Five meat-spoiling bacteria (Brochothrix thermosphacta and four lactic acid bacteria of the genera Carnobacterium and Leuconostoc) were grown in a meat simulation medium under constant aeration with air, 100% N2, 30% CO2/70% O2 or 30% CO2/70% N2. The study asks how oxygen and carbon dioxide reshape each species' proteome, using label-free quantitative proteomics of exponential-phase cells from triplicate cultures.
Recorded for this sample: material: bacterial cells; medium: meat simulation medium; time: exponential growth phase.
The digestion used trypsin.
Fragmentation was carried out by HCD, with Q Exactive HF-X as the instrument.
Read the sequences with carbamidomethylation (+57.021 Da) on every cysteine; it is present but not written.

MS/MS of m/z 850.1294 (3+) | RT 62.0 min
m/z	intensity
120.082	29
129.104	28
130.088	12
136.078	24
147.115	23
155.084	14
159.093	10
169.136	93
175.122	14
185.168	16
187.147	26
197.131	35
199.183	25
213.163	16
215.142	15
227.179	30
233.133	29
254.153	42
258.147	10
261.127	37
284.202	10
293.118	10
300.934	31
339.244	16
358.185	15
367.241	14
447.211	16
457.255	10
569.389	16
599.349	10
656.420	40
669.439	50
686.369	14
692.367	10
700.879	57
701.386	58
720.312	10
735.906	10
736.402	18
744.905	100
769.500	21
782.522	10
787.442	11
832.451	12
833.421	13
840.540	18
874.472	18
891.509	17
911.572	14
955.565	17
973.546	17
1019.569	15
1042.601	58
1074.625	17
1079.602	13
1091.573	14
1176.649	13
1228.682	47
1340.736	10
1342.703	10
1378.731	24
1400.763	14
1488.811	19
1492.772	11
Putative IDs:
* (+26.02)-AVGLSGYLLGVNPFDQPGVEAYKK	0.35
* none of these	0.65
Measured neutral mass: 2547.366 Da
Assigned peaks: {"a2": 169.14, "b3": 254.15, "b2": 197.13, "imm(F)": 120.08, "y1-H2O": 129.10, "imm(Y)": 136.08, "y12": 1378.73, "y1": 147.12, "y8-NH3": 874.47, "y8": 891.51, "a4": 339.24, "y9": 1019.57, "b4": 367.24, "y20++": 1091.57, "y22++": 1176.65, "y1-NH3": 130.09, "y13": 1492.77, "b8": 787.44, "internal GLS": 258.15, "internal LLG": 284.20}